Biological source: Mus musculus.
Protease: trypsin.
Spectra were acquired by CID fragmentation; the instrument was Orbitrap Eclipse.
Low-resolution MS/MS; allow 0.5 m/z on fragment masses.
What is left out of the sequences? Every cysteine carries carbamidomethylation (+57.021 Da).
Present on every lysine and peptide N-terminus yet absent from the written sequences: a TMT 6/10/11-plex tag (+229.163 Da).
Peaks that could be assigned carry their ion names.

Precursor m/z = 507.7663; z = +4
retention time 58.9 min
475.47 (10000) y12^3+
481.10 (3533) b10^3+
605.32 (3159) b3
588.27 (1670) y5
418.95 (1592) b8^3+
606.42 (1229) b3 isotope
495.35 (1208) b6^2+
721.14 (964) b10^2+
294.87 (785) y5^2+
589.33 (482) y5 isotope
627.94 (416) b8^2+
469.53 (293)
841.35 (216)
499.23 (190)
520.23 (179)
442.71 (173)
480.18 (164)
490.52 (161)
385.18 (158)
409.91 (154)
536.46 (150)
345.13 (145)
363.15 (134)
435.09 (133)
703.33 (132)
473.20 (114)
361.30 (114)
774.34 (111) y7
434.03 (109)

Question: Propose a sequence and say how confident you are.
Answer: LFDLRDQHADPQTSR
ID confidence: confident

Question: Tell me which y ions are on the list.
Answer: y5, y7 and y12.

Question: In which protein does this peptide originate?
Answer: RasGAP-activating-like protein 1 (Rasal1, Q9Z268), residues 482 to 496.

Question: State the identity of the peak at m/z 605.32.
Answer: m/z: 605.32 | Ion: b3 | Description: the first 3 residues (LFD), charge 1+